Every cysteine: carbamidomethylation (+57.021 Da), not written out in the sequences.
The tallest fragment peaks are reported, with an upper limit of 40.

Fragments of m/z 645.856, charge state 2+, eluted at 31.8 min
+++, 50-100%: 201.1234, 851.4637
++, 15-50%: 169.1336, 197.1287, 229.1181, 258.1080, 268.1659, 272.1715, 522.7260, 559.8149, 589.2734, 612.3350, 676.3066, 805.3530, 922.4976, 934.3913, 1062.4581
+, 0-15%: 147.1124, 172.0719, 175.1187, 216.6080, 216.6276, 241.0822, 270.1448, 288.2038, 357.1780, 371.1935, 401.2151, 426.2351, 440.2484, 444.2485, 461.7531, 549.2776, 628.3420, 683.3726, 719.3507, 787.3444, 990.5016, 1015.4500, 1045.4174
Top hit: TAPVAPAAPAPAEK
Probability correct: 0.99
PTMs: none | Formula: C58H95N15O18 | Theoretical neutral mass: 1289.6980 Da | Cleavages seen: 8 of 13 | Measured neutral mass: 1289.697 Da | Termini: one end was not made by the enzyme | Order not fixed by the main ion series: T1-A2, P6-A7, P9-A10, P11-E13
Fragment assignments:
y1 147.1124
internal APV 268.1659
b3 270.1448
y9(2+) 426.2351
b5 440.2484
y4 444.2485
y10(2+) 461.7531
y12(2+) 559.8149
y6 612.3350
y7 683.3726
y9 851.4637
y10 922.4976

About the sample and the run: Sample organism: Bos taurus. Sample conditions: material: testes parenchyma. The proteins underwent trypsin digestion. Instrument: Q Exactive, HCD.